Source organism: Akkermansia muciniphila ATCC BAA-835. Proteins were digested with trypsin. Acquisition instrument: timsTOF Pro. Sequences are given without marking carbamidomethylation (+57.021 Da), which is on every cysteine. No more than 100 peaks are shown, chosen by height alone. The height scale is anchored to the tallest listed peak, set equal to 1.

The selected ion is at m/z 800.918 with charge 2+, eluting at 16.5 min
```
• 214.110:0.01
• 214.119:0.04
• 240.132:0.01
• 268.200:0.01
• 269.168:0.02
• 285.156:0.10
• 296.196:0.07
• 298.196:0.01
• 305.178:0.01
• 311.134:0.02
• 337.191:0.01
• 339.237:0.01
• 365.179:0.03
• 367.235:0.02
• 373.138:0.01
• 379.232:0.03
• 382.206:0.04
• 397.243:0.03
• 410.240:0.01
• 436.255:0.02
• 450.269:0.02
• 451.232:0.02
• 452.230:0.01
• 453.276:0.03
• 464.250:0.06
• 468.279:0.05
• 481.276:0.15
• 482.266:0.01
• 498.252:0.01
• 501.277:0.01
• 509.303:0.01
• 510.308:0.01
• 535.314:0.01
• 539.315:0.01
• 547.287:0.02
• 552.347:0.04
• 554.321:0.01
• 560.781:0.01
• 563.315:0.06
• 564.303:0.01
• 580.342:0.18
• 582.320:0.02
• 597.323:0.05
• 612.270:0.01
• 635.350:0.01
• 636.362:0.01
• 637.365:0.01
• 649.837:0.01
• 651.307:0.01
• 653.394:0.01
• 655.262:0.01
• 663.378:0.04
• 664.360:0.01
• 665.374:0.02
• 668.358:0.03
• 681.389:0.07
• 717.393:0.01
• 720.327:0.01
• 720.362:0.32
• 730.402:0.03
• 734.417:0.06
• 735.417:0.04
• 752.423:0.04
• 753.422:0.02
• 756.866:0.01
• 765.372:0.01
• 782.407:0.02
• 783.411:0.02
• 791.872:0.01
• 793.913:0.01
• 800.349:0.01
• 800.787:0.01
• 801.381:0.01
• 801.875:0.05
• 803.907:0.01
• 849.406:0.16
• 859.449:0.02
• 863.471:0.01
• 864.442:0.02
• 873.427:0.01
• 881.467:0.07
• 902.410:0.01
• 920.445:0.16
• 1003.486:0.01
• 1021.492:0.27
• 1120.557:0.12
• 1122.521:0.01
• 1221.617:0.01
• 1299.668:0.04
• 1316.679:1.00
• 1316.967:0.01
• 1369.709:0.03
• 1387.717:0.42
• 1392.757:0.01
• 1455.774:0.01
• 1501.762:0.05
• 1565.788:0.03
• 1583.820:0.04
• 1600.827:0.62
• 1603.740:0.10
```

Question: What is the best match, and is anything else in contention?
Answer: VNAPVVTAEPTAFER - high, 99%

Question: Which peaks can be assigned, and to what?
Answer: 1316.679 -> y12; 1600.827 -> parent; 1387.717 -> y13; 720.362 -> y6; 1021.492 -> y9; 580.342 -> b6; 920.445 -> y8; 849.406 -> y7; 481.276 -> b5; 1120.557 -> y10; 285.156 -> b3; 681.389 -> b7; 881.467 -> b9; 296.196 -> internal PVV; 464.250 -> b5-NH3; 734.417 -> b8-H2O; 563.315 -> b6-NH3; 597.323 -> internal PVVTAE; 1501.762 -> y14; 468.279 -> internal PVVTA; 752.423 -> b8; 552.347 -> a6; 382.206 -> b4; 214.119 -> b2; 735.417 -> b8-H2O 13C; 663.378 -> b7-H2O; 1299.668 -> y12-NH3; 1369.709 -> y13-H2O; 365.179 -> b4-NH3; 397.243 -> internal PVVT; 753.422 -> b8 13C; 367.235 -> internal APVV; 451.232 -> y3; 864.442 -> b9-NH3; 560.781 -> y10(2+); 664.360 -> b7-NH3; 649.837 -> y12-H2O(2+); 863.471 -> b9-H2O; 653.394 -> a7; 1003.486 -> y9-H2O

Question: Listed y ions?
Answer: y3, y6, y7, y8, y9, y10, y12, y13 and y14.

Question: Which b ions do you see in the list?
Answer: b2, b3, b4, b5, b6, b7, b8 and b9.

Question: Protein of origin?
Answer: NfeD-like C-terminal domain-containing protein (Amuc_1624, B2UM00), residues 227 to 241.

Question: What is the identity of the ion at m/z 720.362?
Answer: Assignment for m/z 720.362: y6, i.e. the last 6 residues (PTAFER), charge 1+.